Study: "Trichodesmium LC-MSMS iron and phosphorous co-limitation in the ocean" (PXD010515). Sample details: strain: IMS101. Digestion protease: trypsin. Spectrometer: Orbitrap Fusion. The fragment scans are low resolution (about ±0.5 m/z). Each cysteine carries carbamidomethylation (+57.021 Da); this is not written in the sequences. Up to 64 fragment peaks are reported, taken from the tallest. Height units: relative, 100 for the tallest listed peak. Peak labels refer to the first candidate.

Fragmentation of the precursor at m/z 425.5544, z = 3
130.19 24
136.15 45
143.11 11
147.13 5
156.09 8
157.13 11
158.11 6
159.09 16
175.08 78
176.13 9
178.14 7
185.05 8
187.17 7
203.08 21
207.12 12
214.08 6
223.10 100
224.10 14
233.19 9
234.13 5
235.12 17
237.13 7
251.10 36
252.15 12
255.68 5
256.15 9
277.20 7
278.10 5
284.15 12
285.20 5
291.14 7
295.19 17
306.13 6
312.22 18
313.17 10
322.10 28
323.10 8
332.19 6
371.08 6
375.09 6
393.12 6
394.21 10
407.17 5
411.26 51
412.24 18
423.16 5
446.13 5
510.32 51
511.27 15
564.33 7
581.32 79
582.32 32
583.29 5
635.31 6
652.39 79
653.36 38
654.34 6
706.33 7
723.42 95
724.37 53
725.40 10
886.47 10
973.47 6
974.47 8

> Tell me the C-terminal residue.
Residue: arginine (R).

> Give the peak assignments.
175.08 = y1, 312.22 = y2, 411.26 = y3, 510.32 = y4, 255.68 = y4^2, 581.32 = y5, 291.14 = y5^2, 652.39 = y6, 723.42 = y7, 886.47 = y8, 973.47 = y9, 203.08 = b2, 157.13 = y1-18, 295.19 = y2-17, 394.21 = y3-17, 564.33 = y5-17, 185.05 = b2-18, 284.15 = b3-18, 371.08 = b4-18, 136.15 = imm Y, 412.24 = y3 isotope, 511.27 = y4 isotope, 582.32 = y5 isotope, 653.36 = y6 isotope, 724.37 = y7 isotope

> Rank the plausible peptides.
DSVSYAAAVVHR
Confidence: confident